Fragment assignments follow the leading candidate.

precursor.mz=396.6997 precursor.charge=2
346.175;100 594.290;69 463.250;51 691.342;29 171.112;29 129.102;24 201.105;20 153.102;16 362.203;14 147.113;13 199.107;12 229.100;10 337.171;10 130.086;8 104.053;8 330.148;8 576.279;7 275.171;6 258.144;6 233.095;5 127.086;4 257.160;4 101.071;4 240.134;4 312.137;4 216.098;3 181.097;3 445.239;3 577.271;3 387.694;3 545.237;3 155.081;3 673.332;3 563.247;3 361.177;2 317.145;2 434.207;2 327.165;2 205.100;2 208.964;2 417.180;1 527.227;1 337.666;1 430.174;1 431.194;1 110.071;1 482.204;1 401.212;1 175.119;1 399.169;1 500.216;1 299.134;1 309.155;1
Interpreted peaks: 147.113 [y1 +K]; 275.171 [y2 +Q]; 362.203 [y3 +S]; 463.250 [y4 +T]; 594.290 [y5 +M]; 691.342 [y6 +P]; 346.175 [y6^2]; 199.107 [b2 +TP]; 330.148 [b3 +M]; 431.194 [b4 +T]; 129.102 [y1-H2O]; 130.086 [y1-NH3]; 257.160 [y2-H2O]; 258.144 [y2-NH3]; 445.239 [y4-H2O]; 576.279 [y5-H2O]; 673.332 [y6-H2O]; 337.171 [y6-H2O^2]; 181.097 [b2-H2O]; 312.137 [b3-H2O]; 500.216 [b5-H2O]; 171.112 [a2]; 387.694 [precursor-H2O^2]; 201.105 [int PM-CO]; 205.100 [int MT-CO]; 216.098 [int SQ]; 229.100 [int PM]; 233.095 [int MT]; 299.134 [int TSQ-H2O]; 317.145 [int TSQ]; 417.180 [int PMTS]; 545.237 [int PMTSQ]; 101.071 [Imm-Q]; 104.053 [Imm-M]
First choice: TPMTSQK [0.99]
Modifications: none
Calculated mass: 791.3847 Da
Precursor mass error: +0.1 ppm
Share of listed intensity explained: 90%
Cleavages seen: 6 of 6
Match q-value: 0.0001
Species: Homo sapiens
Observed mass: 791.385 Da

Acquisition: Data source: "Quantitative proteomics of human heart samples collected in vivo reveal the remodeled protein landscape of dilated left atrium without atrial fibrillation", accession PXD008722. The sample was obtained from Homo sapiens. Sample conditions: material: right atrium biopsy; clinical group: mitral valve regurgitation; fraction: 8. The protease here was trypsin. Peptides were fragmented with HCD and the spectra were recorded on Q Exactive.